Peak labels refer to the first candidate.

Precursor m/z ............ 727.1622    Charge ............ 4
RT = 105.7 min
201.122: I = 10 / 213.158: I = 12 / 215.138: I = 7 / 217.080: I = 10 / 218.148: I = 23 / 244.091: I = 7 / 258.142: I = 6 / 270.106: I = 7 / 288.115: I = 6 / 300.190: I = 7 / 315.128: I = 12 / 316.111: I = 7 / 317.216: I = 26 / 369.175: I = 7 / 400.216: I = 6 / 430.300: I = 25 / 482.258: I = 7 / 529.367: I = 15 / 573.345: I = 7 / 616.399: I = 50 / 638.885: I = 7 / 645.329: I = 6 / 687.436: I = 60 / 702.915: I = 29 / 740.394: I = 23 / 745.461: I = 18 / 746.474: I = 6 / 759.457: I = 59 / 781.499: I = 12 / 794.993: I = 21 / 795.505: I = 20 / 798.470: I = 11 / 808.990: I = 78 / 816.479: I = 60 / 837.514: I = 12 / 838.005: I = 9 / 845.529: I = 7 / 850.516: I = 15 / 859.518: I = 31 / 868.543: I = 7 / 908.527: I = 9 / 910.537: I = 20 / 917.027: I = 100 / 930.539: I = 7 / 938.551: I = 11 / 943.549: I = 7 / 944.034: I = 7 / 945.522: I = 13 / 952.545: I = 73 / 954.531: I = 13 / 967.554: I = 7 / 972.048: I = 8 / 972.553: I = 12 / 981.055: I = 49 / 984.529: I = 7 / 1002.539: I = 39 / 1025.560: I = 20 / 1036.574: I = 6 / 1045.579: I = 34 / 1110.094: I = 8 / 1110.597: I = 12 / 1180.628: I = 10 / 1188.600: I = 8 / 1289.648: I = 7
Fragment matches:
y(2)-NH3 201.122
b(2) 213.158
TN(deam) internal 217.080
y(2) 218.148
N(deam)AG internal 244.091
ASV internal 258.142
TN(deam)A-H2O internal 270.106
TN(deam)A internal 288.115
y(3)-NH3 300.190
GEE internal 316.111
y(3) 317.216
y(4) 430.300
y(5) 529.367
b(15)^3 573.345
y(6) 616.399
b(11)^2 638.885
y(13)^2 645.329
y(7) 687.436
b(12)^2 702.915
b(20)^3 740.394
b(13)^2 759.457
y(8)-H2O 798.470
b(14)^2 808.990
y(8) 816.479
b(15)-H2O^2 850.516
b(15)^2 859.518
b(8) 910.537
b(16)^2 917.027
b(17)-NH3^2 944.034
y(9) 945.522
b(17)^2 952.545
b(18)-H2O^2 972.048
b(18)-H2O^2 13C 972.553
b(18)^2 981.055
y(10)-H2O 984.529
y(10) 1002.539
b(19)-H2O^2 1036.574
b(19)^2 1045.579
b(20)^2 1110.094
b(20)^2 13C 1110.597
b(22)-NH3^2 1180.628
y(12) 1188.600
y(13) 1289.648
Assignment: IVLRAVEEPLRQIVTN(deam)AGEEASVIVAK (firm, 99%)
Precursor error: -3.0 ppm; Intensity explained: 82%; Bonds covered: 17 of 26; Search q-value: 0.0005; Order not shown by the fragments: I1-V2, L3-E8, P9-R11, A26-K27

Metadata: The protease used was trypsin. Spectra were acquired by HCD fragmentation; the instrument was Q Exactive Plus.